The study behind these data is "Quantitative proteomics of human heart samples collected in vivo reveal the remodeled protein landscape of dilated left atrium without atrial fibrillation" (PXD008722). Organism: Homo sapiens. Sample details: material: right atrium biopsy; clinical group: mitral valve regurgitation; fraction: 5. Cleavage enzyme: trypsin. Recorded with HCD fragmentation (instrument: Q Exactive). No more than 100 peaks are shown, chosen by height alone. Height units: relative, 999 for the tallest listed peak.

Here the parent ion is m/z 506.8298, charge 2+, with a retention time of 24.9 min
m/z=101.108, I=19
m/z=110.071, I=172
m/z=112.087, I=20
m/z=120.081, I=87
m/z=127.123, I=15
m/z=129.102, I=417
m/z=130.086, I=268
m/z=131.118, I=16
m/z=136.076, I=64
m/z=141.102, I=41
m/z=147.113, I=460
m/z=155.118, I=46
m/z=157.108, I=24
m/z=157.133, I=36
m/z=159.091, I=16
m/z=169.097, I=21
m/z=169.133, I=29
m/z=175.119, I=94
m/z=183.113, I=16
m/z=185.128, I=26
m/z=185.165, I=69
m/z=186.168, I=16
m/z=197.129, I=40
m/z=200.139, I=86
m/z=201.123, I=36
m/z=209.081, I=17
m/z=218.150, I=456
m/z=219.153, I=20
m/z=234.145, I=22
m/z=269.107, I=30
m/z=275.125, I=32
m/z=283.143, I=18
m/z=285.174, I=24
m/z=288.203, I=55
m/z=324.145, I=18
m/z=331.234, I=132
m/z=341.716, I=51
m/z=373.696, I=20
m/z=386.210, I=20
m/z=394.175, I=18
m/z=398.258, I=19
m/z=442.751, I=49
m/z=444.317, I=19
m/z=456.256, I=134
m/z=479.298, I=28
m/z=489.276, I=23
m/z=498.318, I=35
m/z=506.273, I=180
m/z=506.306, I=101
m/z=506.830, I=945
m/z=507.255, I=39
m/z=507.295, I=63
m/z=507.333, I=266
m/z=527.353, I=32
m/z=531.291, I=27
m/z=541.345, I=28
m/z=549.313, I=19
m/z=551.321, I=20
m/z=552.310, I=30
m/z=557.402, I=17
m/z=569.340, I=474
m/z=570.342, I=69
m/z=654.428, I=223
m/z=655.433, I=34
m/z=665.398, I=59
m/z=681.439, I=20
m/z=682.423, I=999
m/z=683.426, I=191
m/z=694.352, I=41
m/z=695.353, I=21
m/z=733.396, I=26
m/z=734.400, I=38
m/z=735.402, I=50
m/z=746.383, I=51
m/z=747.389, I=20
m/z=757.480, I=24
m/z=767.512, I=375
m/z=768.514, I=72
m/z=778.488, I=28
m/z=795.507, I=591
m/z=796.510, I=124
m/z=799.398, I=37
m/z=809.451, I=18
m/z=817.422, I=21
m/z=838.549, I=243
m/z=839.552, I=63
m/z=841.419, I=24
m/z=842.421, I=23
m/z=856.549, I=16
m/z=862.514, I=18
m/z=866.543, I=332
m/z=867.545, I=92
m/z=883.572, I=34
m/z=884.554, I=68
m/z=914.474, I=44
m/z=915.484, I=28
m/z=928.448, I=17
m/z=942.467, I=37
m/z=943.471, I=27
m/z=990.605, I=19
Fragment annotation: 101.108 imm K, 112.087 imm R-NH3, 129.102 y1-H2O+, 130.086 y1-NH3+, 147.113 y1+, 157.133 LA-CO internal, 185.128 LA internal, 200.139 y2-H2O+, 201.123 y2-NH3+, 218.150 y2+, 219.153 y2+ 13C, 285.174 b5++, 331.234 y3+, 341.716 b6++, 398.258 b7++, 444.317 y4+, 456.256 b4+, 498.318 precursor-NH3++, 506.830 precursor++, 507.333 precursor++ 13C, 541.345 a5+, 552.310 b5-NH3+, 557.402 y5+, 569.340 b5+, 570.342 b5+ 13C, 654.428 a6+, 655.433 a6+ 13C, 665.398 b6-NH3+, 682.423 b6+, 683.426 b6+ 13C, 757.480 y7+, 767.512 a7+, 768.514 a7+ 13C, 778.488 b7-NH3+, 795.507 b7+, 796.510 b7+ 13C, 838.549 a8+, 839.552 a8+ 13C, 856.549 y8+, 866.543 b8+, 867.545 b8+ 13C
Possible sequences:
#1 RVAELLLAK, 99%
Chemical formula: C46H85N13O12
Calculated mass: 1011.6441 Da
Matched intensity: 77%
Bonds covered: 7 of 8
Source protein: Queuosine 5'-phosphate N-glycosylase/hydrolase (QNG1, Q5T6V5)
Taxon: Homo sapiens
Stretches of unproven order: A3-E4